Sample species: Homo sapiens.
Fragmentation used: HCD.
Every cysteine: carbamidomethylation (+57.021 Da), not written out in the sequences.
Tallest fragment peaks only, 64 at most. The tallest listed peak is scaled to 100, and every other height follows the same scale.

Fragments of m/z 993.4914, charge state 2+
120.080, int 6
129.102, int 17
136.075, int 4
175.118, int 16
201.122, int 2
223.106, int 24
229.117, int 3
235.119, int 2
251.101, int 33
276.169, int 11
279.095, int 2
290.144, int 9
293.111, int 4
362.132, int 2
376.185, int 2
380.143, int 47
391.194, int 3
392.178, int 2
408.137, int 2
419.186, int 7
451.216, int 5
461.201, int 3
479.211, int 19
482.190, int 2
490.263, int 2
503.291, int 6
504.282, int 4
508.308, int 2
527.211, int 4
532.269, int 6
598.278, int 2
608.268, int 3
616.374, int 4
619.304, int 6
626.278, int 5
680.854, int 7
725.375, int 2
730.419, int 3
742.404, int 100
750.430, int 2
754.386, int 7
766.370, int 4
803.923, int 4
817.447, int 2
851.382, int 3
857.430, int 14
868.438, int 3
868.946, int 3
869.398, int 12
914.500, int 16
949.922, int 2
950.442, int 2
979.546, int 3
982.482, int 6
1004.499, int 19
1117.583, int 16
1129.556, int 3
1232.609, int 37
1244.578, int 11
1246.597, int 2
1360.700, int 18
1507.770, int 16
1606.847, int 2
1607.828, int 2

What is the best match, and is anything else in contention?
* SYEVFKDLFDPIIEDR (0.99)

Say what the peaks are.
175.12 y1 +R
290.14 y2 +D
419.19 y3 +E
532.27 y4 +I
742.40 y6 +PI
857.43 y7 +D
1004.50 y8 +F
1117.58 y9 +L
1232.61 y10 +D
1360.70 y11 +K
680.85 y11++
1507.77 y12 +F
1606.85 y13 +V
803.92 y13++
868.44 y14++ +E
251.10 b2 +SY
380.14 b3 +E
479.21 b4 +V
626.28 b5 +F
869.40 b7 +KD
982.48 b8 +L
1129.56 b9 +F
1244.58 b10 +D
725.38 y6-NH3
362.13 b3-H2O
461.20 b4-H2O
608.27 b5-H2O
851.38 b7-H2O
223.11 a2
451.22 a4
201.12 internal EV-CO
229.12 internal EV
276.17 internal FK
293.11 internal YE
376.19 internal EVF
391.19 internal FKD
392.18 internal YEV
490.26 internal VFKD
504.28 internal EVFK
120.08 imm. F
136.08 imm. Y
868.95 y14++ 13C

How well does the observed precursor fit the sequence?
Theory gives m/z 993.4964; the error is then -5.0 ppm.

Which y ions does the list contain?
y1, y2, y3, y4, y6, y7, y8, y9, y10, y11, y12, y13 and y14.

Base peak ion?
m/z 742.404 is y6: the last 6 residues (PIIEDR), charge 1+.

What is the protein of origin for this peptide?
Creatine kinase B-type (CKB, P12277), residues 81 to 96.